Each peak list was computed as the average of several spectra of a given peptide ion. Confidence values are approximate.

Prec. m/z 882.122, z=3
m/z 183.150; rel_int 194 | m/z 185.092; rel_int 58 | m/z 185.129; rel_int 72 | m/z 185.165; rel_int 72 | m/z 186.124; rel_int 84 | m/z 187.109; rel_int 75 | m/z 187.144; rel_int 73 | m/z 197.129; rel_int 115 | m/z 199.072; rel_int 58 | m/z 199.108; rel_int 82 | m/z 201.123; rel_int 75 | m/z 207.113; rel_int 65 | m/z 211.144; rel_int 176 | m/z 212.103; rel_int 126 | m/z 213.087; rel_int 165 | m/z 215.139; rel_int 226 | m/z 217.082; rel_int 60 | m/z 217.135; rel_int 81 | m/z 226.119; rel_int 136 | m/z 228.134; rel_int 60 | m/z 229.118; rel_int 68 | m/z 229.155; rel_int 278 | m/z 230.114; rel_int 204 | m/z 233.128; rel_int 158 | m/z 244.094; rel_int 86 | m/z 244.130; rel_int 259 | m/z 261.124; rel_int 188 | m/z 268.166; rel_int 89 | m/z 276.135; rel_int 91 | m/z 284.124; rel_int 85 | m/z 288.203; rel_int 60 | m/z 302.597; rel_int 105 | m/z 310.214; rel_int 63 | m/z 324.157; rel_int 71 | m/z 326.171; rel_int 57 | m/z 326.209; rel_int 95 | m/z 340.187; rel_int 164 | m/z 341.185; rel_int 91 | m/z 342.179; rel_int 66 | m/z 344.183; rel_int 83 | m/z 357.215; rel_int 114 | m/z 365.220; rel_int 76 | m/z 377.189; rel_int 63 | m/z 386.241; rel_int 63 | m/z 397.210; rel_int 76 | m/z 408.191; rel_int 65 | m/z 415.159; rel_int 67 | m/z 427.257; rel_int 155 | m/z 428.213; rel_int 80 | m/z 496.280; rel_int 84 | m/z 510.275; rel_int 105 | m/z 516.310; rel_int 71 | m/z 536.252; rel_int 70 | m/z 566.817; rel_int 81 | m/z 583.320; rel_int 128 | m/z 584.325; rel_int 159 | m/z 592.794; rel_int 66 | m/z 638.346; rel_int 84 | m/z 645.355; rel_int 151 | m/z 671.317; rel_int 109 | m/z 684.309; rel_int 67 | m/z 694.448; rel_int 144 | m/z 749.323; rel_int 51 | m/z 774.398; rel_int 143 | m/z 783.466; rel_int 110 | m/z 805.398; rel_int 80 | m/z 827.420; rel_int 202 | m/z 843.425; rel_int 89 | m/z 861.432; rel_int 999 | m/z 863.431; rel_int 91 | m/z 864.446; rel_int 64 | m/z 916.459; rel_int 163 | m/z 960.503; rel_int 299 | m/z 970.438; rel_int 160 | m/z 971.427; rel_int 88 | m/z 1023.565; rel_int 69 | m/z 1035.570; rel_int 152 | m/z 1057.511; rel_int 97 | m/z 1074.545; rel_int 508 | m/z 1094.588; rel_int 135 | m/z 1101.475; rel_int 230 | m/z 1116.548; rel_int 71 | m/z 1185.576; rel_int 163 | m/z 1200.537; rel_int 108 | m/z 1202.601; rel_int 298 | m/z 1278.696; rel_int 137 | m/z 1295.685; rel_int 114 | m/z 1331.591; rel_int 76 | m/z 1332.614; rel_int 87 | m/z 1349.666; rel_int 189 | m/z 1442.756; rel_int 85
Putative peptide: LPELKLPDEPYFQNVSEEEVLR (0.99)
Intensity explained: 40%
Residues the ladder does not order: L1-P2, L4-L6, P7-E9, E19-V20, L21-R22
Ion assignments:
  861.432 y7
  1074.545 y9
  960.503 y8
  1202.601 y10
  183.150 a2
  1349.666 y11
  211.144 b2
  340.187 b3
  1185.576 y10-NH3
  1035.570 b9
  645.355 y5
  694.448 b6
  774.398 y6
  1295.685 b11
  1057.511 y9-NH3
  843.425 y7-H2O
  1442.756 b12
  566.817 b10 2+
  805.398 y13 2+
  516.310 y4
  536.252 internal-PYFQ
  342.179 internal-QNV
  592.794 y10-H2O 2+
  408.191 internal-PYF
  288.203 y2
  326.171 internal-LPD
  749.323 internal-PDEPYF

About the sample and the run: Source species: Escherichia coli. Precursor fragmentation: HCD.